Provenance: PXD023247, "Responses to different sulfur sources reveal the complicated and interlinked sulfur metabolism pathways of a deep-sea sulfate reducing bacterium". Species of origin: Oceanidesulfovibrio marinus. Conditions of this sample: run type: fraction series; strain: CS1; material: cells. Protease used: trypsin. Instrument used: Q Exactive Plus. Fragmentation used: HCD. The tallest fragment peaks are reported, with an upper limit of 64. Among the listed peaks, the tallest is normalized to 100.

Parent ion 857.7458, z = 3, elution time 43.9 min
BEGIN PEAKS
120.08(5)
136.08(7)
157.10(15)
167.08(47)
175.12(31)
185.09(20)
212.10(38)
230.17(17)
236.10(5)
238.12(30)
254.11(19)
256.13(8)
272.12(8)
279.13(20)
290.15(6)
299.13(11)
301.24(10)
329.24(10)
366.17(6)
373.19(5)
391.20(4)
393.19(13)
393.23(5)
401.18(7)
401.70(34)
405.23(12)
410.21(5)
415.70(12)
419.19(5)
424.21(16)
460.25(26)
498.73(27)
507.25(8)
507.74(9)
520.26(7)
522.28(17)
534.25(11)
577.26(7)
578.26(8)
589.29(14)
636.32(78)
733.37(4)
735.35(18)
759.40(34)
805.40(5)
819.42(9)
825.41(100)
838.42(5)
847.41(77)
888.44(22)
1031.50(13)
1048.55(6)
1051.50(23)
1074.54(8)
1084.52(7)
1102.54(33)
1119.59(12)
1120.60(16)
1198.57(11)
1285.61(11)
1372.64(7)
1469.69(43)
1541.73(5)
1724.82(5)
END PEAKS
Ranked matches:
1. (+229.16)-YENPNPSAPSSFYEGIEGLDR (99%)
From protein: Uncharacterized protein (DQK91_00650, A0A6P1ZPL1) | Organism: Oceanidesulfovibrio marinus | Measured neutral mass: 2570.216 Da | Residues the ladder does not order: P6-S7, G15-I16, G18-L19
Peaks accounted for: 636.32: b3, 847.41: b5, 167.08: internal PS-H2O, 1469.69: y13, 212.10: internal NP, 759.40: y7, 1102.54: b8, 175.12: y1, 238.12: internal PSA-H2O, 460.25: y4, 1051.50: y9, 888.44: y8, 185.09: internal PS, 254.11: internal PSS-H2O, 735.35: y13(2+), 230.17: tag ion, 522.28: b2, 157.10: internal PS-CO, 589.29: y5, 1031.50: b7, 1285.61: y11, 1198.57: y10, 299.13: internal NPS, 819.42: a5, 272.12: internal PSS, 256.13: internal PSA, 1074.54: a8, 1372.64: y12, 136.08: imm(Y), 1084.52: b8-H2O, 290.15: y2, 120.08: imm(F), 393.23: b1, 419.19: internal PSSF, 1724.82: y16, 733.37: b4